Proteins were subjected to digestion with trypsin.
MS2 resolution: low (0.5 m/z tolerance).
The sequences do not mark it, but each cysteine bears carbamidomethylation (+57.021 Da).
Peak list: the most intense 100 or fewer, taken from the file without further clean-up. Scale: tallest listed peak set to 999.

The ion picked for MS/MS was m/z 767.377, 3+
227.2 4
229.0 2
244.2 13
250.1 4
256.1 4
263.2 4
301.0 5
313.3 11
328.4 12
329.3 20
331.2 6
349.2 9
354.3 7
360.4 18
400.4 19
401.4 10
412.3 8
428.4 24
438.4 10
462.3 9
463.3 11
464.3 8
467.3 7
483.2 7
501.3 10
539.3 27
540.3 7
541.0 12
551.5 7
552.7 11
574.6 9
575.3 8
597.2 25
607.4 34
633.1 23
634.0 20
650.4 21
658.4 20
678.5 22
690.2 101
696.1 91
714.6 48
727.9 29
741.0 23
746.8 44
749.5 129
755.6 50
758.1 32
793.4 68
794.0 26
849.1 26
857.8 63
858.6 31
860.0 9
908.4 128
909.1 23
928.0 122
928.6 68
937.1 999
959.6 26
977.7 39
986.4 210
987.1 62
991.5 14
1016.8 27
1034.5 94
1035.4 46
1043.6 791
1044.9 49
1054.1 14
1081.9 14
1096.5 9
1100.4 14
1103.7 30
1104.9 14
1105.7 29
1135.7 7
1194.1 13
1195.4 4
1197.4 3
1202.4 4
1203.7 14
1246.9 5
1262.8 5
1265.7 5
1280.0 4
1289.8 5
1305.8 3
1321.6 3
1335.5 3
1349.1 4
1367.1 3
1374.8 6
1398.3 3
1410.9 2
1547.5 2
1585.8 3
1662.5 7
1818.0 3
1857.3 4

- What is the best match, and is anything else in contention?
  TINVGTEGTYAPFSFHDK(+8)DGK(+8) [firm]

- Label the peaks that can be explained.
  937.1 is y17++, 1043.6 is y19++, 986.4 is y18++, 908.4 is y16++, 928.0 is y17-H2O++, 690.2 is y19-H2O+++, 1034.5 is y19-H2O++, 696.1 is y19+++, 857.8 is y15++, 1044.9 is b19++, 714.6 is y12++, 977.7 is y18-H2O++, 849.1 is y15-H2O++, 597.2 is y10++, 428.4 is b4+, 633.1 is y11++, 329.3 is b3+

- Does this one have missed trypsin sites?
  Count: 0.

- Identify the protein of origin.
  Amino acid ABC transporter, amino acid-binding protein (NWMN_2313, A0A0H3KAB2), residues 34 to 54.

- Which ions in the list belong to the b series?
  b3, b4 and b19.

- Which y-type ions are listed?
  y10, y11, y12, y15, y16, y17, y18 and y19.